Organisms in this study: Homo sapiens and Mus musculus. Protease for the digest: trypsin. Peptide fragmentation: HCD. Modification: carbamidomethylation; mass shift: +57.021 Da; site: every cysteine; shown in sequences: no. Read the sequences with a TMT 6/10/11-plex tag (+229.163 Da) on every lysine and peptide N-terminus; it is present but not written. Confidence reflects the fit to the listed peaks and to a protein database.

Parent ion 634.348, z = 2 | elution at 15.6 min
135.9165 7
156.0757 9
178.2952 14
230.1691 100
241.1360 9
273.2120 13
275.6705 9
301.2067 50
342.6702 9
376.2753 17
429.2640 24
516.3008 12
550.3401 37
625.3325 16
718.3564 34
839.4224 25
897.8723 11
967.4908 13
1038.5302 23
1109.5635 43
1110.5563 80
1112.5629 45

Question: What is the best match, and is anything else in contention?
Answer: {"AQSSDSSK": "secure"}

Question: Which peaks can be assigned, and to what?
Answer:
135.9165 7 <?>
156.0757 9 <?>
178.2952 14 <?>
230.1691 100 <tag ion>
241.1360 9 <?>
273.2120 13 <a1>
275.6705 9 <?>
301.2067 50 <b1>
342.6702 9 <?>
376.2753 17 <y1>
429.2640 24 <b2>
516.3008 12 <b3>
550.3401 37 <y3>
625.3325 16 <?>
718.3564 34 <b5>
839.4224 25 <y6>
897.8723 11 <?>
967.4908 13 <y7>
1038.5302 23 <?>
1109.5635 43 <?>
1110.5563 80 <?>
1112.5629 45 <?>

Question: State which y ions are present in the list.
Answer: y1, y3, y6 and y7.

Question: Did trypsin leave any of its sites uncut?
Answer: Missed cleavages: none.